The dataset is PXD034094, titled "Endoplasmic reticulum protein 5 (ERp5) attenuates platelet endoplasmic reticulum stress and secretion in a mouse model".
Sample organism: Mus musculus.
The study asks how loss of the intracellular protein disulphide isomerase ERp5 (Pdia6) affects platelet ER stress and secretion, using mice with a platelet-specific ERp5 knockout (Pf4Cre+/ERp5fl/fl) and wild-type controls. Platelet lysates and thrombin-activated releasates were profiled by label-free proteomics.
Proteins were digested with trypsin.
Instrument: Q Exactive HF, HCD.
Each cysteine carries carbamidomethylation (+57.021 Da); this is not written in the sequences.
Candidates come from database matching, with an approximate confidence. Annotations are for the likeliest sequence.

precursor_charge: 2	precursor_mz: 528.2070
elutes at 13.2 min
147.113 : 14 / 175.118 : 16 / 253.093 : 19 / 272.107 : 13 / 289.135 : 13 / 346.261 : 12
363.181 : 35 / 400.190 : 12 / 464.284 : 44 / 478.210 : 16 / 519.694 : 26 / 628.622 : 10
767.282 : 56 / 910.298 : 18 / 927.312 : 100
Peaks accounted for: 175.118 [y1 +R], 363.181 [y3 +GM], 478.210 [y4 +D], 767.282 [y6 +CE], 927.312 [y7 +C], 289.135 [b2 +KC], 910.298 [y7-NH3], 272.107 [b2-NH3], 519.694 [precursor-NH3^2]
Top hit: KCCEDGMR (prob. 0.99)
Chemical formula: C38H66N14O15S3; Explained intensity: 73%; Precursor neutral mass: 1054.399 Da